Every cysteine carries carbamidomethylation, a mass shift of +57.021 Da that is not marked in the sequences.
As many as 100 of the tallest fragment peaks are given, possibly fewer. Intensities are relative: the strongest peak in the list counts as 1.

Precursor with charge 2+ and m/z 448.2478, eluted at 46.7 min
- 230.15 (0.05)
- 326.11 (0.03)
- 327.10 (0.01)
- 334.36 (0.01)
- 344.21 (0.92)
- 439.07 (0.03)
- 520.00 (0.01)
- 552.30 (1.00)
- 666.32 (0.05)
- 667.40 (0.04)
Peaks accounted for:
230.15 y2 +PN
344.21 y3 +N
552.30 b5
666.32 b6 +N
Candidates:
1. DLPLINPN (secure)
Modified residues: none | Molecular formula: C40H66N10O13 | Calculated mass: 894.4811 Da | Intensity explained: 94% | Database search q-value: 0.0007 | Measured neutral mass: 894.481 Da | Specificity: one end was not made by the enzyme

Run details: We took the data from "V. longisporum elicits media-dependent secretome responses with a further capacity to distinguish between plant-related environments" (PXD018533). Sample source (organism): Verticillium longisporum. Recorded for this sample: strain: Vl43; material: culture supernatant (exoproteome); medium: simulated xylem medium; time: 4 days in test medium after 4 days pre-culture. Peptides were generated by digestion with trypsin. Mass spectrometer: LTQ Orbitrap Velos. Fragmentation method: CID. Fragment masses are of low resolution, good to about 0.5 m/z.